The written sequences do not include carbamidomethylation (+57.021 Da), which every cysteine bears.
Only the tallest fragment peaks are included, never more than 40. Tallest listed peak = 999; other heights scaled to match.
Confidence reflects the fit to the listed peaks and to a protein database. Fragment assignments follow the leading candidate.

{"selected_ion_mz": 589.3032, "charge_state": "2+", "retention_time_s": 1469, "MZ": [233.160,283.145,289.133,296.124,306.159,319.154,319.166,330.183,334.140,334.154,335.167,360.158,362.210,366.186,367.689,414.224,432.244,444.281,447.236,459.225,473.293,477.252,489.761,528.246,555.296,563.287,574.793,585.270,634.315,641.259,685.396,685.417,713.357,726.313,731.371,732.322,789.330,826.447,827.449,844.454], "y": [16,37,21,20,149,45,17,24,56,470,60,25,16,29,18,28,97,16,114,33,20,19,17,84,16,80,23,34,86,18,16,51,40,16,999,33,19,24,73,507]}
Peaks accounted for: a2 = 306.159 | y3 = 319.166 | b2 = 334.154 | MLD internal = 360.158 | y7 2+ = 366.186 | y8-NH3 2+ = 414.224 | y4 = 432.244 | b3 = 447.236 | PAMLD internal = 528.246 | y5 = 563.287 | PAMLDG internal = 585.270 | y6 = 634.315 | y7-H2O = 713.357 | y7 = 731.371 | y8-H2O = 826.447 | y8 = 844.454
Plausible peptides:
1) FWLPAMLDGK [confident, 99%]
PTMs: none | Chemical formula: C57H84N12O13S | Calculated mass: 1176.6002 Da | Precursor mass error: -7.0 ppm | Cleavages seen: 6 of 9 | Protein match: Oxidized purine nucleoside triphosphate hydrolase (Amuc_0076, B2ULD2) | Position in protein: 136-145 | Residues the ladder does not order: F1-W2, D8-K10

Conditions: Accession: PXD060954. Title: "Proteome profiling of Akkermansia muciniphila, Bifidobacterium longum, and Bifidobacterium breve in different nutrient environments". This one is from Akkermansia muciniphila ATCC BAA-835. Cell pellets lysed in 8 M urea, reduced, FASP alkylation and trypsin digestion, C18 ZipTip desalting; nanoElute C18 (25 cm Aurora) separation on a timsTOF Pro in positive DDA-PASEF mode; spectral counting (NSAF) quantification. Sample details: strain: ATCC BAA-835; treatment: monoculture; medium: BHI base medium; material: cell pellet; time: 24 h. Protease used: trypsin. The instrument used was timsTOF Pro.